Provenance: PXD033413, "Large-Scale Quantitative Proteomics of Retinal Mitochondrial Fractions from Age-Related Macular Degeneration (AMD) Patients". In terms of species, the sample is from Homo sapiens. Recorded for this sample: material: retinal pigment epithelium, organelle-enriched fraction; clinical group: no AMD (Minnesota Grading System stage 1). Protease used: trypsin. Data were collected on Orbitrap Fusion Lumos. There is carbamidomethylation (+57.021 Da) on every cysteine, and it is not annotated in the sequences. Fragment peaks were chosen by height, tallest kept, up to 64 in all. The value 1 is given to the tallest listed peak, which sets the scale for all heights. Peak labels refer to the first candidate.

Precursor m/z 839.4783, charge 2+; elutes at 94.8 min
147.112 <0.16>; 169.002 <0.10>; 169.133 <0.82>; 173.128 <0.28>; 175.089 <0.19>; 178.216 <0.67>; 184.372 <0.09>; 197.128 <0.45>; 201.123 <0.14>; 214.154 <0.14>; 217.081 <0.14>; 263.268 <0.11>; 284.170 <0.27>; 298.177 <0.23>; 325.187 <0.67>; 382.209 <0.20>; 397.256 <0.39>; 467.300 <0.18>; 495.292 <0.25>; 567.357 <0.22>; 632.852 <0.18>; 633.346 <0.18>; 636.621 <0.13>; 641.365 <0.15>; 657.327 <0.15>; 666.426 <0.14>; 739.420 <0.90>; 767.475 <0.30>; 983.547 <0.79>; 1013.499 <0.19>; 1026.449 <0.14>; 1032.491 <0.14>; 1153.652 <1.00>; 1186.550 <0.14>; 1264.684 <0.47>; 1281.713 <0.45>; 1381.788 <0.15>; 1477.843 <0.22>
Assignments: 1153.652 is y11, 739.420 is y14++, 169.133 is internal PV-CO, 983.547 is y9, 325.187 is internal PVQ, 1264.684 is b13-NH3, 197.128 is internal PV, 1281.713 is b13, 397.256 is y3, 767.475 is y7, 173.128 is a2, 284.170 is y2, 495.292 is internal PVQGL, 298.177 is b3, 1477.843 is y14, 567.357 is y5, 382.209 is internal PVQG, 632.852 is y12-NH3++, 147.112 is y1, 641.365 is y12++, 217.081 is internal SE, 201.123 is b2, 666.426 is y6
Likeliest peptide: SLPVQGLSETVGILHK
Estimated confidence: secure
Chemical formula: C75H128N20O23; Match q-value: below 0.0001; Organism: Homo sapiens